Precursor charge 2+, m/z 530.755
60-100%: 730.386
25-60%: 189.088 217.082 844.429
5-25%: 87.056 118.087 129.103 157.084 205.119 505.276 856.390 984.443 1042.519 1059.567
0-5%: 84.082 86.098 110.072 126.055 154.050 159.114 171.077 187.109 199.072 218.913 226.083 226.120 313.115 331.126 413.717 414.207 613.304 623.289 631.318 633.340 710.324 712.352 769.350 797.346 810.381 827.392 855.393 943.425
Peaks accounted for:
y(1)	118.09
y(2)	205.12
y(5)	505.28
y(7)	730.39
y(8)	844.43
b(2)	217.08
b(3)	331.13
b(8)	856.39
b(9)	943.43
y(2)-H2O	187.11
y(8)-H2O²⁺	413.72
y(8)-NH3²⁺	414.21
b(2)-H2O	199.07
b(3)-H2O	313.12
a(2)	189.09
int. PQ	226.12
int. PQRGSS	613.30
N immonium	87.06
Matches:
* SENPQRGSSV (very high, 99%)
Mods: none
Elemental formula: C41H69N15O18
Theoretical neutral mass: 1059.4945 Da
Matched intensity: 74%
Cleavages seen: 5 of 9
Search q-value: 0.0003
Taxon: Homo sapiens
Neutral mass: 1059.495 Da

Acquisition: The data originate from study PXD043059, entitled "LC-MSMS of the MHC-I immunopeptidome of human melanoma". The sample was taken from Homo sapiens. Recorded for this sample: extract: MHC class I immunoprecipitated peptides. The peptides were analyzed without enzymatic digestion. MS/MS acquired on orbitrap.